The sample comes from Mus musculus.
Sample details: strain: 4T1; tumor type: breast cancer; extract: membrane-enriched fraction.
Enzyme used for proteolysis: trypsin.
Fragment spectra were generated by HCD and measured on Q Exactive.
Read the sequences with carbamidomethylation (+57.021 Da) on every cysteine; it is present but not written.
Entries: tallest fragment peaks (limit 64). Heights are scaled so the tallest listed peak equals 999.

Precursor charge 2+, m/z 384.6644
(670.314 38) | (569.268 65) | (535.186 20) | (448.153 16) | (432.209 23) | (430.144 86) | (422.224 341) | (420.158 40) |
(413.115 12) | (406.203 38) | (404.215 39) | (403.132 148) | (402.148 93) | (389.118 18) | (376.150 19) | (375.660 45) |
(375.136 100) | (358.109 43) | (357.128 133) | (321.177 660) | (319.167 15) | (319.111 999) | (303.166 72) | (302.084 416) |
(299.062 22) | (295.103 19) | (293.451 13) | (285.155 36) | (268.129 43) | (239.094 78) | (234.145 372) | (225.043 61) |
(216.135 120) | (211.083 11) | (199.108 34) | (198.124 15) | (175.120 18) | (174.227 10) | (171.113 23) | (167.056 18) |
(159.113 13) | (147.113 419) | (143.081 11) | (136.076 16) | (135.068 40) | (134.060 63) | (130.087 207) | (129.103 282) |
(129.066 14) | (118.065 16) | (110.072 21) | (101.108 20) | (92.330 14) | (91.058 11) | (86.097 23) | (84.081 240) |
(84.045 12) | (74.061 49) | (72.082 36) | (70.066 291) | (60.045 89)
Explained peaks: 147.113 (y1+ +K), 234.145 (y2+ +S), 321.177 (y3+ +S), 319.111 (b3+ +CGT), 448.153 (b4+ +E), 535.186 (b5+ +S), 129.103 (y1-H2O+), 130.087 (y1-NH3+), 216.135 (y2-H2O+), 303.166 (y3-H2O+), 432.209 (y4-H2O+), 430.144 (b4-H2O+), 420.158 (a4+), 375.660 (prec-H2O++), 376.150 (prec-NH3++), 60.045 (immonium S), 74.061 (immonium T), 84.045 (immonium E-H2O), 84.081 (immonium K-NH3), 101.108 (immonium K)
Possible sequences:
1. CGTESSK 0.75
2. none of these 0.25